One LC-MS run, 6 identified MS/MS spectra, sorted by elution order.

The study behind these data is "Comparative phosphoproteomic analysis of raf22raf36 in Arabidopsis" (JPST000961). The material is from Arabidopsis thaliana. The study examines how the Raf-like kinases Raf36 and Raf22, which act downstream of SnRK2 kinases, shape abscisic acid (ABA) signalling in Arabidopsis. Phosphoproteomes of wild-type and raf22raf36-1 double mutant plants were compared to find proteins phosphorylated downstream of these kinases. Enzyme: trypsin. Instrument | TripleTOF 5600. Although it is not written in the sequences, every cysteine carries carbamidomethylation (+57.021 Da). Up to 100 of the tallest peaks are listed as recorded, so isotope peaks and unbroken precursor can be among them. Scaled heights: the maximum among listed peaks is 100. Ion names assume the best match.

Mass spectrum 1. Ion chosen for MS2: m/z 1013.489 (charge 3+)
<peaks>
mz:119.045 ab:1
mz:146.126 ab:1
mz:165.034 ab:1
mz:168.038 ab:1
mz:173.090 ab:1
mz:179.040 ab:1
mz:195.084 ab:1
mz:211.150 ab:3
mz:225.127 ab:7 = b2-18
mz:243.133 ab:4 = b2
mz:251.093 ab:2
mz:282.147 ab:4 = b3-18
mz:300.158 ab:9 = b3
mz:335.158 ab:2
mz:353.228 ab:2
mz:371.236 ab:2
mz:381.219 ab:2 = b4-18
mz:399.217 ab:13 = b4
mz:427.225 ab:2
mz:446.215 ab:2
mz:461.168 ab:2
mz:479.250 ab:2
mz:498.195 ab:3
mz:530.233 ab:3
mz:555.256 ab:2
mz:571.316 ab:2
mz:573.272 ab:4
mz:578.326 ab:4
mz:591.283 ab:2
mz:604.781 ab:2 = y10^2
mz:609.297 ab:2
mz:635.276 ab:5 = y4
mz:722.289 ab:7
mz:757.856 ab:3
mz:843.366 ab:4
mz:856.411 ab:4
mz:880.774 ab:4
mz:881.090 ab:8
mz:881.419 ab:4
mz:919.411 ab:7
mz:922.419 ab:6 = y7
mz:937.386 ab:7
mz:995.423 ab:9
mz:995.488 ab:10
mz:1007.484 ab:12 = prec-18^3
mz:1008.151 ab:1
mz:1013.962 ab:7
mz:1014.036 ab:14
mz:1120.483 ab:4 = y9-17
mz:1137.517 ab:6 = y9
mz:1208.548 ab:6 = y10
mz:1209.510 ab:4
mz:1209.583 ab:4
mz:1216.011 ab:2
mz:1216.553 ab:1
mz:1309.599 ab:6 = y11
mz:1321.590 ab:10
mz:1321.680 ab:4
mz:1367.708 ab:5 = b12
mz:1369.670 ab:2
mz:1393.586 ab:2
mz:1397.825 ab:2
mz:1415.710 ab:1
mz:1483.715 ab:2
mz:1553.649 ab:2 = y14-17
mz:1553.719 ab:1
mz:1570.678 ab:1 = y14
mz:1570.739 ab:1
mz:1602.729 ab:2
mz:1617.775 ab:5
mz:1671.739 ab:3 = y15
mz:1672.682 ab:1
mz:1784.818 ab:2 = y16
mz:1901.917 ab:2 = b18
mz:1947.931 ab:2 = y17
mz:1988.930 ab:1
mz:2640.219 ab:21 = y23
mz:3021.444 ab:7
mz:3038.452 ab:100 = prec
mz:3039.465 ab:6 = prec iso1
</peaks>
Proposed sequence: ELGVPIVMHDYLTGGFTANTSLSHYCR (prob. 90%)
Backbone bonds with an ion: 12 of 26; From protein: Ribulose bisphosphate carboxylase large chain (rbcL, O03042)

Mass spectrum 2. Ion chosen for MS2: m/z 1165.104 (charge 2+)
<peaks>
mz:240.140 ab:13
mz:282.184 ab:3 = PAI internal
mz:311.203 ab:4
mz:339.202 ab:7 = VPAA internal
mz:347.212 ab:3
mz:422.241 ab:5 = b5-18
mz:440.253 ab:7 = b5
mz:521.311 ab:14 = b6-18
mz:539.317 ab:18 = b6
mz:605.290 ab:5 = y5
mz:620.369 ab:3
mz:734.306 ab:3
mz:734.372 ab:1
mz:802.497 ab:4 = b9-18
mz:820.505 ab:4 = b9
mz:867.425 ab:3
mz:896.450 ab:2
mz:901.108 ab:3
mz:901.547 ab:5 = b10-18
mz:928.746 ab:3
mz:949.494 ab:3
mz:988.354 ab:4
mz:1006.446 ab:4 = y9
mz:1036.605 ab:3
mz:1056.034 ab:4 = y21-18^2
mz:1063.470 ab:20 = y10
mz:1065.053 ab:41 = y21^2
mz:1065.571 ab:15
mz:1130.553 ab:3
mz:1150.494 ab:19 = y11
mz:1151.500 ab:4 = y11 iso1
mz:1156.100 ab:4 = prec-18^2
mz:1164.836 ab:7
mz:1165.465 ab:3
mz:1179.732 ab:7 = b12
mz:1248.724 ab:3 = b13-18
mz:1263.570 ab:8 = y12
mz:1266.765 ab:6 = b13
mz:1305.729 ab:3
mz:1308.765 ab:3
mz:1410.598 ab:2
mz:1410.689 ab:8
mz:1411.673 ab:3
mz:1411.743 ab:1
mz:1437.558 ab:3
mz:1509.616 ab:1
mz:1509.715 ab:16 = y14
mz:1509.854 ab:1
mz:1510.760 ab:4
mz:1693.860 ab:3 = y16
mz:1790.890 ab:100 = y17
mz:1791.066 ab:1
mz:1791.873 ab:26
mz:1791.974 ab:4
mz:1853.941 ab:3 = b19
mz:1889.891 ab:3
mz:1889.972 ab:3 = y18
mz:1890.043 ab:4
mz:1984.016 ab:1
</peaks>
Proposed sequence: TVPAAVPAIVFLSGGQSEEEATR (prob. 99%)
Backbone bonds with an ion: 11 of 22

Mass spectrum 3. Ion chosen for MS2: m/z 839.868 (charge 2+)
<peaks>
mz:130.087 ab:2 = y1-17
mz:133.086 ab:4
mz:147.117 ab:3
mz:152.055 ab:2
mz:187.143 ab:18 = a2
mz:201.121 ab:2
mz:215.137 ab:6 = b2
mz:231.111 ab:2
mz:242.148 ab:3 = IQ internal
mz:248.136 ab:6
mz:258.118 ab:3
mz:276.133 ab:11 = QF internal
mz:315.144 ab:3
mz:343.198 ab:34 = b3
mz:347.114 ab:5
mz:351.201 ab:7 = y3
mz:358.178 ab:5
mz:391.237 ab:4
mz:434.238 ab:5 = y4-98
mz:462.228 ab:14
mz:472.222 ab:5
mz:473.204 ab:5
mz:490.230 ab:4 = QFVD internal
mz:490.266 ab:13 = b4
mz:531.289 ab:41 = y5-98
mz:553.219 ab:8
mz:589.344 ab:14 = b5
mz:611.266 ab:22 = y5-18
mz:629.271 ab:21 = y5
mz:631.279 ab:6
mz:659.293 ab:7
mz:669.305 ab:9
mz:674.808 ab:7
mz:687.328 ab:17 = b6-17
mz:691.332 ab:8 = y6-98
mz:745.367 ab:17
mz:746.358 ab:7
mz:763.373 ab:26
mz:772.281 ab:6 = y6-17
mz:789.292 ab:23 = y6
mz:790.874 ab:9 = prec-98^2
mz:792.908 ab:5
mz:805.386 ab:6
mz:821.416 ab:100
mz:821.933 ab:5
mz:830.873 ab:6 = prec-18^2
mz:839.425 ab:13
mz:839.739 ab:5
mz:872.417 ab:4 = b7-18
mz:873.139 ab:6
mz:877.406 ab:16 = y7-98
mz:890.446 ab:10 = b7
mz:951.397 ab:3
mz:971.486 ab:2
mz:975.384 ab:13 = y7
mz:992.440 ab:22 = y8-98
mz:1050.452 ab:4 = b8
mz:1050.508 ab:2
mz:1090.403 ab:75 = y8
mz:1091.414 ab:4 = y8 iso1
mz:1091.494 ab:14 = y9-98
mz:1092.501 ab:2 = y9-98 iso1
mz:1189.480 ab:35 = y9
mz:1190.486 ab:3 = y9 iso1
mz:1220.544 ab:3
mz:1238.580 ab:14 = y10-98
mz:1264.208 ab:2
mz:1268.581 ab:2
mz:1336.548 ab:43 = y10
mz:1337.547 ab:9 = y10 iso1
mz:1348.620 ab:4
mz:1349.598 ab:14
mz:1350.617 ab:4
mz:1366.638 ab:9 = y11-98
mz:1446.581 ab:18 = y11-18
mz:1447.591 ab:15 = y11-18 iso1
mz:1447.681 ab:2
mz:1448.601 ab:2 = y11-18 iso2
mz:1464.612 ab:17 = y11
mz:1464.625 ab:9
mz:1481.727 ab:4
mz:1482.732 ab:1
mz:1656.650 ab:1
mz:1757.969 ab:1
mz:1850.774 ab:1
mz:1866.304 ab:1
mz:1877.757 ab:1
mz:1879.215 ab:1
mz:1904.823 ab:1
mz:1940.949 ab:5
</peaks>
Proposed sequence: TIQFVDWCPT(+79.97)GFK (prob. 99%)
Backbone bonds with an ion: 8 of 12

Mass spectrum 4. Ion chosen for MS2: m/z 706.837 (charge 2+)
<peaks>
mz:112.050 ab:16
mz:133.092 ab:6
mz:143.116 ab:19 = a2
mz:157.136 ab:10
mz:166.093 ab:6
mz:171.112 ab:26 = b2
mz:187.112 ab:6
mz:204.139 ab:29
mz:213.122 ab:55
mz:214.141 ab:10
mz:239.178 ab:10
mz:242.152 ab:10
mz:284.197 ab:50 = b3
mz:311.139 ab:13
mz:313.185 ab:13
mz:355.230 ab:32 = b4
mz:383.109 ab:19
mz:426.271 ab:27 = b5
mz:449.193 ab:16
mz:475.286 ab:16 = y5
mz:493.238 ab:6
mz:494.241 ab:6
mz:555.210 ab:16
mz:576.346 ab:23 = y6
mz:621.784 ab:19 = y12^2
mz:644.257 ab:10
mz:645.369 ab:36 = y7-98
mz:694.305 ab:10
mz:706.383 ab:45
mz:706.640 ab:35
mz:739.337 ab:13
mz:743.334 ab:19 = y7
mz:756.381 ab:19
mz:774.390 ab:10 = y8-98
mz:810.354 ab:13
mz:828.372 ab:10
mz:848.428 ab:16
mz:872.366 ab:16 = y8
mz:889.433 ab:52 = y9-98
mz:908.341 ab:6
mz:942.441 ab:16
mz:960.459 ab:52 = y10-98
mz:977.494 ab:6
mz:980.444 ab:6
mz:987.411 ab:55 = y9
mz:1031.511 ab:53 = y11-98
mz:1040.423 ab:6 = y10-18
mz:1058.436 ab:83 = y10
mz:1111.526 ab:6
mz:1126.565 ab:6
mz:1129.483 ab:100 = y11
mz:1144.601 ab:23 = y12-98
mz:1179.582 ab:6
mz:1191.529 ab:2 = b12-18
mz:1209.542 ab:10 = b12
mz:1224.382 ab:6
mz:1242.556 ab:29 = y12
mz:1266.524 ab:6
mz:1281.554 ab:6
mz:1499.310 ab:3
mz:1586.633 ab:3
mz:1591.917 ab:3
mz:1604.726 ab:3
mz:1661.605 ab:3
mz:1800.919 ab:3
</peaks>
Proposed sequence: GILAADES(+79.97)TGTIGK (prob. 95%) or GILAADEST(+79.97)GTIGK (prob. 5%)
Backbone bonds with an ion: 9 of 13

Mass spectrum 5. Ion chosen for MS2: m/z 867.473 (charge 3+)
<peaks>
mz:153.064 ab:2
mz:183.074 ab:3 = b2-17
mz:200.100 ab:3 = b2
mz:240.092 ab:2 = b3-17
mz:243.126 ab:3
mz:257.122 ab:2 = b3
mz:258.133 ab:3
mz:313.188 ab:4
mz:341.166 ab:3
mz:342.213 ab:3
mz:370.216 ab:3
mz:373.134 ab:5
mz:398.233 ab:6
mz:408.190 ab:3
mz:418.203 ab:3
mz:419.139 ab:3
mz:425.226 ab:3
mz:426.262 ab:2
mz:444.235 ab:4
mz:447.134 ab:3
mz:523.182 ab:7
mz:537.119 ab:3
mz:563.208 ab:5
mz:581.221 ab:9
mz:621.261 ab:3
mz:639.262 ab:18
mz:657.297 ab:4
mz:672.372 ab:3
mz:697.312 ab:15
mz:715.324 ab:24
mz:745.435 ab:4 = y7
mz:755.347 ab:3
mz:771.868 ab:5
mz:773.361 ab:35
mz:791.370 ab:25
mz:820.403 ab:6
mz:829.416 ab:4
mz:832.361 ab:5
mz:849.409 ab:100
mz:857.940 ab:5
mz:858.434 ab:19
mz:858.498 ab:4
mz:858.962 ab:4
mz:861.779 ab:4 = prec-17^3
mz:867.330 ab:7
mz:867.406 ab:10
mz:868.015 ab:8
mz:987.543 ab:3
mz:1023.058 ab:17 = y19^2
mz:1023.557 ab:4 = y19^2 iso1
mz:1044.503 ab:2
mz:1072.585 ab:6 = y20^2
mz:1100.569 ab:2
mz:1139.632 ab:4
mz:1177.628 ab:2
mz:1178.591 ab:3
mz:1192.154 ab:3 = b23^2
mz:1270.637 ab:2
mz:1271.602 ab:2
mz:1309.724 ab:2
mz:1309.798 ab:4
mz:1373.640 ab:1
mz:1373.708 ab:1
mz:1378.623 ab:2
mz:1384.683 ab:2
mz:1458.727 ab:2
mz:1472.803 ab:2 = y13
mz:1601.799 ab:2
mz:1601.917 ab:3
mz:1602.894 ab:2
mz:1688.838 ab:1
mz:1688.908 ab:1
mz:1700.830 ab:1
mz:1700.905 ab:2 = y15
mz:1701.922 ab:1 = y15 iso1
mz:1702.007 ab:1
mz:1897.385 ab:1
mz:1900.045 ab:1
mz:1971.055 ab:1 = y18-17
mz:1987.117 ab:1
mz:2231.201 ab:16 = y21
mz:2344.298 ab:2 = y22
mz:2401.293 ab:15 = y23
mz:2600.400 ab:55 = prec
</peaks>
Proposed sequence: AQGLSVGSSLVEEDKLELATELLAK (prob. 90%)
Backbone bonds with an ion: 9 of 24; From protein: Phosphoglycerate kinase 1, chloroplastic (PGK1, Q9LD57)

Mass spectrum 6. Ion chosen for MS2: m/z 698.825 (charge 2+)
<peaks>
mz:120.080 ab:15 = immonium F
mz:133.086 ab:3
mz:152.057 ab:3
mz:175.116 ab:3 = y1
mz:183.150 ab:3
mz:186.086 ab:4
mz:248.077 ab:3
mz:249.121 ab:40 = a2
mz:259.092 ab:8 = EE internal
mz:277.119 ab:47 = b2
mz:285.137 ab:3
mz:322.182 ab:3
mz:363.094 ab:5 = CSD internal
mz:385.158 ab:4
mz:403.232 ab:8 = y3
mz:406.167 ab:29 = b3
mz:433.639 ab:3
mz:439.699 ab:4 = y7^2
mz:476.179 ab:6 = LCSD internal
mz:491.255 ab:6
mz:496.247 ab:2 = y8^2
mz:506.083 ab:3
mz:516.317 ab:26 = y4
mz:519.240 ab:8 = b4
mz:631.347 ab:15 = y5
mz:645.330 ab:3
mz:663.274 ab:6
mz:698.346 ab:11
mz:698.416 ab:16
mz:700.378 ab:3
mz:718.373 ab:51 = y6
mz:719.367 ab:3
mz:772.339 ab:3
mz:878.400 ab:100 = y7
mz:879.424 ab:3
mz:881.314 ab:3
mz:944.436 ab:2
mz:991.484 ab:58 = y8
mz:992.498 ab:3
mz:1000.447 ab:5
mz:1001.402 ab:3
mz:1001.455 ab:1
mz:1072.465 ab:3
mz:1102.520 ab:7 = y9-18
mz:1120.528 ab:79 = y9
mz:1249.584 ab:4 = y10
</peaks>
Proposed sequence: FEELCSDLLDR (prob. 99%)
Backbone bonds with an ion: 9 of 10